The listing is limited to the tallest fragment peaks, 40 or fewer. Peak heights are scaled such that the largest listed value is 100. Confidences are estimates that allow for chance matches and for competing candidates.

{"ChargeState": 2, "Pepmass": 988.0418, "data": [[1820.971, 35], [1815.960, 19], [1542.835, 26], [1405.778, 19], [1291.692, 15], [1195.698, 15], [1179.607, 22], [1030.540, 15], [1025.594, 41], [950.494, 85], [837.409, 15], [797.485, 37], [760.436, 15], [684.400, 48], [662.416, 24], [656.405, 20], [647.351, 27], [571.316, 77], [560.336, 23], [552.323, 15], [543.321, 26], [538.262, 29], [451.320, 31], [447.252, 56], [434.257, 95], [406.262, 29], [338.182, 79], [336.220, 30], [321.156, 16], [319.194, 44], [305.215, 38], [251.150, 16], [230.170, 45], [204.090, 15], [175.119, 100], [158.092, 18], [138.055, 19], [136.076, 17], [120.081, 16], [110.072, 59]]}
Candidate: [TMTpro]-EHLLLDLGLEAEYR
Estimated probability: 0.99
Alternatives: none in contention
PTMs: a TMTpro tag on the N-terminus; Mass error: -2.9 ppm; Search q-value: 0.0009; Protein: Xaa-Pro aminopeptidase 1 (XPNPEP1, Q9NQW7); Protein positions: 249-262; Taxon: Homo sapiens
Fragment annotation:
y1 175.119
b1 434.257
y8 950.494
y2 338.182
b2 571.316
imm. H 110.072
b3 684.400
b6 1025.594
cleaved tag 305.215
b4 797.485
y4 538.262
a1 406.262
a2 543.321
a3 656.405
y1-NH3 158.092
imm. Y 136.076
y2-NH3 321.156
int(HL) 251.150
y7 837.409
y11 1291.692
b8 1195.698

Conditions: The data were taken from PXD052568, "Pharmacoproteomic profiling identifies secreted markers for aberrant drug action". Taxon: Homo sapiens. Conditions of this sample: strain: HepaRG. Protease: trypsin.